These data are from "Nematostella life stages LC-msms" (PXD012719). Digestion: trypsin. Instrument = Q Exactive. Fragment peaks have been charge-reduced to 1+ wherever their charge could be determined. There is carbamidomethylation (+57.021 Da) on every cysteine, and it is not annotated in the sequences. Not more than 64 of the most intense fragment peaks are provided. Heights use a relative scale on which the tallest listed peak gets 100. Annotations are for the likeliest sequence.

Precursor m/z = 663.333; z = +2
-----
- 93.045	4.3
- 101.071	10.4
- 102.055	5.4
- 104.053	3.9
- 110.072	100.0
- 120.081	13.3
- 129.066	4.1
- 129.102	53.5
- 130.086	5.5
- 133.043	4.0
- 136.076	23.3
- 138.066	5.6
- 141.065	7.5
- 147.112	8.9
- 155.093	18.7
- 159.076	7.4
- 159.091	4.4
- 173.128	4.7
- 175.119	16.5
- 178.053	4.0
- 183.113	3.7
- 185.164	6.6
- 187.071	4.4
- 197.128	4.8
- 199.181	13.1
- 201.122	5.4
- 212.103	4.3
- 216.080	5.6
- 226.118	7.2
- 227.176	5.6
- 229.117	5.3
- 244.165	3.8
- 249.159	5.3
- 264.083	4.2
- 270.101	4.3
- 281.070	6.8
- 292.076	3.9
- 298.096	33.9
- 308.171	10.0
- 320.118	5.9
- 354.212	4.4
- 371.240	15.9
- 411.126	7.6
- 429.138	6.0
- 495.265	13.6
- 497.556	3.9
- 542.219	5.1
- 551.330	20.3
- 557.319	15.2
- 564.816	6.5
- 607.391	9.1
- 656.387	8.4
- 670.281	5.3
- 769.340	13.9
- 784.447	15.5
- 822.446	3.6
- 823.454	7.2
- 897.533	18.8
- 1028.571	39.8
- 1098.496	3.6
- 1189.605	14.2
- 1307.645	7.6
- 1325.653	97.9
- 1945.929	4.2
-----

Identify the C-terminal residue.
Arginine, i.e. R.

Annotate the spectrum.
175.12: y1 +R, 371.24: y3 +PV, 557.32: y4 +W, 656.39: y5 +V, 784.45: y6 +Q, 897.53: y7 +L, 1028.57: y8 +M, 298.10: b2 +HC, 429.14: b3 +M, 542.22: b4 +L, 670.28: b5 +Q, 354.21: y3-NH3, 411.13: b3-H2O, 270.10: a2, 1325.65: precursor, 197.13: int(PV), 264.08: int(CM-CO), 292.08: int(CM), 101.07: immonium Q, 104.05: immonium M, 110.07: immonium H, 133.04: immonium C(cam), 159.09: immonium W

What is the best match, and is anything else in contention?
1. HCMLQVWPVR (confidence 99%)

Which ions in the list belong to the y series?
y1, y3, y4, y5, y6, y7 and y8.

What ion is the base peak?
That's immonium H at m/z 110.072, in other words the immonium ion of histidine.

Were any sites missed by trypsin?
No missed sites.